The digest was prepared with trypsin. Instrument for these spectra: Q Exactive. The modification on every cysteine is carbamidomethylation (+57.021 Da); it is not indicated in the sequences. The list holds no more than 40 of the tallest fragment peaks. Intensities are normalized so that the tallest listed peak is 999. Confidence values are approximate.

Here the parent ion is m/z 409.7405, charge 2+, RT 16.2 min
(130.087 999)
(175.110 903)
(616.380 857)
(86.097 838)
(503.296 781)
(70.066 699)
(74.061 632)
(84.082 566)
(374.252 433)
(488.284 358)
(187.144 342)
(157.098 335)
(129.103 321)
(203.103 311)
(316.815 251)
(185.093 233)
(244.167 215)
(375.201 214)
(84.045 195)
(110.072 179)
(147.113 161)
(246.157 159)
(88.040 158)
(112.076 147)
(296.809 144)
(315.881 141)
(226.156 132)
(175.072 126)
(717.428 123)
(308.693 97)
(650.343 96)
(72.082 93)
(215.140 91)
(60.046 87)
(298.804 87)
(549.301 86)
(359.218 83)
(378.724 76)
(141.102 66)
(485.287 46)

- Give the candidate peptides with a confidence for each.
  1. TTLEARK [99%]

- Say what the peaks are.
  147.113 y1
374.252 y3
503.296 y4
616.380 y5
308.693 y5(2+)
717.428 y6
359.218 y6(2+)
203.103 b2
129.103 y1-18
130.087 y1-17
485.287 y4-18
185.093 b2-18
74.061 a1
175.110 a2
187.144 internal-TL-28
215.140 internal-TL
84.045 Imm-E-18
84.082 Imm-K-17
86.097 Imm-L/I

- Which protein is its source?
  Pyrophosphate-energized vacuolar membrane proton pump 1 (AVP1, P31414), residues 175 to 181 (not unique: other genes encoding it, 1).

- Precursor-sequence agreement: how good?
  The expected m/z is 409.7402, making the error +0.8 ppm.

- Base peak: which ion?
  The signal at m/z 130.087 corresponds to y1-17, namely the last residue (K), charge 1+ after loss of ammonia.